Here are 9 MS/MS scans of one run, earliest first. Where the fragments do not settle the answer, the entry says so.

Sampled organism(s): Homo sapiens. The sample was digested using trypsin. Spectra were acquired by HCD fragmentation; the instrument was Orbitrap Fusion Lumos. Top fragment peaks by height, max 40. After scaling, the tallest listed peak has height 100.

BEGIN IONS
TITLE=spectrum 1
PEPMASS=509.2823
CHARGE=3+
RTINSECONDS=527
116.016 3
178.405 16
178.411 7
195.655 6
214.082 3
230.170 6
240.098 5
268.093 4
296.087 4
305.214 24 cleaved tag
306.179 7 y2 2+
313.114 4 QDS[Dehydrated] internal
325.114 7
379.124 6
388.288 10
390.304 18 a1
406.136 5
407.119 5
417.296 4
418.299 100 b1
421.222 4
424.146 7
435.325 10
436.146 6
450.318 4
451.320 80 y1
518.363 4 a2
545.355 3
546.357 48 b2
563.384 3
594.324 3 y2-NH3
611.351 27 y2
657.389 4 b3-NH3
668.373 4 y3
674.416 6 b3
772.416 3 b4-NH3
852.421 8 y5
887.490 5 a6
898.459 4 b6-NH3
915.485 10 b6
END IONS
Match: [TMTpro]-IQQDS[Dehydrated]GC[Carbamidomethyl]K[TMTpro] (prob. 60%); [TMTpro]-IQQD[Dehydrated]SGC[Carbamidomethyl]K[TMTpro] (prob. 25%)
The peaks do not settle the modification site.

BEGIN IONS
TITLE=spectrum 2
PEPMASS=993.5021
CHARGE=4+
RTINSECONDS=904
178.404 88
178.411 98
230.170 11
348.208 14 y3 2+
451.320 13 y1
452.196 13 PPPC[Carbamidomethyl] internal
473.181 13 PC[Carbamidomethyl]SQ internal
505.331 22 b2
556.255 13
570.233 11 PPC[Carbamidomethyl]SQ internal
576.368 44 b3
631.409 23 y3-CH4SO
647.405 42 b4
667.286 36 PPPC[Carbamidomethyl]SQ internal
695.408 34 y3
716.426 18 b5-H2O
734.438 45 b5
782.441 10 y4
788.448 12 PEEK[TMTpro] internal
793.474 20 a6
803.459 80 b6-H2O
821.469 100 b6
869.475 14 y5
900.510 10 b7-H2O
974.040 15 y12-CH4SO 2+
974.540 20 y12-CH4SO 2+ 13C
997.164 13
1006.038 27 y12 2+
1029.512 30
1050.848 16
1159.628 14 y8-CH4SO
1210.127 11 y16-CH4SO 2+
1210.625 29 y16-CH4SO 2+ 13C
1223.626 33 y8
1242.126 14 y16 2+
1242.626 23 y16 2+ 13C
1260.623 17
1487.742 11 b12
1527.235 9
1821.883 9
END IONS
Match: [TMTpro]-SLAASSPPPC[Carbamidomethyl]SQPSQC[Carbamidomethyl]PEEK[TMTpro]PQESSPM[Oxidation]K[TMTpro] at M+1 (prob. 90%)
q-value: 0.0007 | Order not shown by the fragments: S1-L2, P7-Q12, P13-C16, P17-K20, P21-E23, P26-M27

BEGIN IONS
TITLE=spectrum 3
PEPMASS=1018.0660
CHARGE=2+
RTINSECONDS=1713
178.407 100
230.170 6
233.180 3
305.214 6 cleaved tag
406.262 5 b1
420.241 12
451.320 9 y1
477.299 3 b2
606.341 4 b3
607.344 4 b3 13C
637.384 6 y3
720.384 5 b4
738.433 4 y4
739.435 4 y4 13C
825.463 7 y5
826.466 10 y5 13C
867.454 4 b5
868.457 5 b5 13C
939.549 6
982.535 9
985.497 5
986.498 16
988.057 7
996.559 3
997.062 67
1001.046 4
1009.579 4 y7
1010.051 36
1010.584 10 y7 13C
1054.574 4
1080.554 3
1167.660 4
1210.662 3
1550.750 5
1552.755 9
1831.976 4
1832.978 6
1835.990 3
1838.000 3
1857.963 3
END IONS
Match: [TMTpro]-TAENFRALSTGEK[TMTpro] at M+3 (prob. 80%); [TMTpro]-TAEN[Deamidated]FRALSTGEK[TMTpro] at M+2 (prob. 10%)
The extra dalton could be deamidation or an isotope peak.

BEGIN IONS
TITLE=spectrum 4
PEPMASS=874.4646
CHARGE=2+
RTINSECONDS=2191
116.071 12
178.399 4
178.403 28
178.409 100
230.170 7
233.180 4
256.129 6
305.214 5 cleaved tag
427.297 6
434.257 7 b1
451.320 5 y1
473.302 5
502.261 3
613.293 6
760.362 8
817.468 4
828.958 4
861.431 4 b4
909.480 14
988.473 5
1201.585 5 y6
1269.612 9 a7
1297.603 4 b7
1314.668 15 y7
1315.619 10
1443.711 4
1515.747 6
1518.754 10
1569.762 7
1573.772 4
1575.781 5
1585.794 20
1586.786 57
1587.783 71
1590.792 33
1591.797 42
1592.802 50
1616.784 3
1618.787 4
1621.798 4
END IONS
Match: [TMTpro]-ELYEYC[Carbamidomethyl]IK[TMTpro] with a sodium ion in place of a proton (+21.982 Da); the site is not settled (prob. 40%); none of these (prob. 60%)

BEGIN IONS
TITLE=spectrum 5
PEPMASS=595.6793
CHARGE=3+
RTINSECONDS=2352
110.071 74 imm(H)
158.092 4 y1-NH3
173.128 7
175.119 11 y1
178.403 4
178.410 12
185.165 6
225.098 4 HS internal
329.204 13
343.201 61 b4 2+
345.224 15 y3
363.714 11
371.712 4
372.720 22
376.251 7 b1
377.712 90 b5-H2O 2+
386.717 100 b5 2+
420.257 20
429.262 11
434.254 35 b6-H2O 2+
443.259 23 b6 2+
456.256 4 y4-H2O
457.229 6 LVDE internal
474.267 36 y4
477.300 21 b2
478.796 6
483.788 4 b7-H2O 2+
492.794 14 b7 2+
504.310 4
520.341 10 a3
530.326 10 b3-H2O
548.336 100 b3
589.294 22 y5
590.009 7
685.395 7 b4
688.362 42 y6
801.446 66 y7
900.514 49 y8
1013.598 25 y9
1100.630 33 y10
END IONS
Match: [TMTpro]-ATAHSLVLVDELGR (prob. 99%)
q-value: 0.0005 | Order not shown by the fragments: L12-G13

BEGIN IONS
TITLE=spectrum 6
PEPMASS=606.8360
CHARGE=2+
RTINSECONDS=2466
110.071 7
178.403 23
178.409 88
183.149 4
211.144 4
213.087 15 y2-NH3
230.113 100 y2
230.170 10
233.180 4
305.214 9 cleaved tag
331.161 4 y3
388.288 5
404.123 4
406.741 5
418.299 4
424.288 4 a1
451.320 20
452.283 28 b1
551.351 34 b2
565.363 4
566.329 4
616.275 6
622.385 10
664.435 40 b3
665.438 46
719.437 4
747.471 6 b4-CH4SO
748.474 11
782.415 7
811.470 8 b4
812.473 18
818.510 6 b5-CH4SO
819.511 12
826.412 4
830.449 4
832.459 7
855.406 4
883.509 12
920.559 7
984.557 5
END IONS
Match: [TMTpro]-FVLM[Oxidation]ATPN (prob. 99%)
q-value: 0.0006 | Order not shown by the fragments: P7-N8

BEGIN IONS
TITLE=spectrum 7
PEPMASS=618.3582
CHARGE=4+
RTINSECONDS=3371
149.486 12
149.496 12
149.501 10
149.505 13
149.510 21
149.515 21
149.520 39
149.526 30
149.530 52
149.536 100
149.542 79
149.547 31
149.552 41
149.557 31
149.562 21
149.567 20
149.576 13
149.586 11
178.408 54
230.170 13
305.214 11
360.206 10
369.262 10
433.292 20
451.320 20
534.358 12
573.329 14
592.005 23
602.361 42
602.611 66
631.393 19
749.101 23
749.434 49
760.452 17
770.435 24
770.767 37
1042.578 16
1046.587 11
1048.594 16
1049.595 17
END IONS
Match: none found

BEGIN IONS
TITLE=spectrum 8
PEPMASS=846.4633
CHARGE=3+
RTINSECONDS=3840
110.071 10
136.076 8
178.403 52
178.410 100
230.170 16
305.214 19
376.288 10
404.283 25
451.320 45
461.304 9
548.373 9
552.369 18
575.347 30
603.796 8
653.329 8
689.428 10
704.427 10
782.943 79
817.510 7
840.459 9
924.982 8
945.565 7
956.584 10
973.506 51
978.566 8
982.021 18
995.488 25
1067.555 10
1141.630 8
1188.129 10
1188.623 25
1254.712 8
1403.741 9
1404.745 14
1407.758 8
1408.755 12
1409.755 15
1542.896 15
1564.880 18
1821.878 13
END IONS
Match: unknown

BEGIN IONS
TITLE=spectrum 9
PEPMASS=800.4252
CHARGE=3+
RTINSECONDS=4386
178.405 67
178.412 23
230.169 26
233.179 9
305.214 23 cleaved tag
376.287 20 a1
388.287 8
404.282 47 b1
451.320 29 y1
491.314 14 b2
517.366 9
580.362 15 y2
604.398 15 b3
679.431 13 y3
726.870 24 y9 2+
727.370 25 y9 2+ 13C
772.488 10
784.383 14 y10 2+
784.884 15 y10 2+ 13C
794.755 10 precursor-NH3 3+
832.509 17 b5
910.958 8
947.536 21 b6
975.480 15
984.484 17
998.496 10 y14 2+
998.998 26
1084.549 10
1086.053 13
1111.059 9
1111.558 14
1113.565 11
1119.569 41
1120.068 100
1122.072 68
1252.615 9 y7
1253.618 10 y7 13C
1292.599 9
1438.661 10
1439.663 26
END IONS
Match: [TMTpro]-VSLLDDTVYEC[Carbamidomethyl]VVEK[TMTpro] plus a sodium ion in place of a proton (+21.982 Da), site not determined (prob. 90%)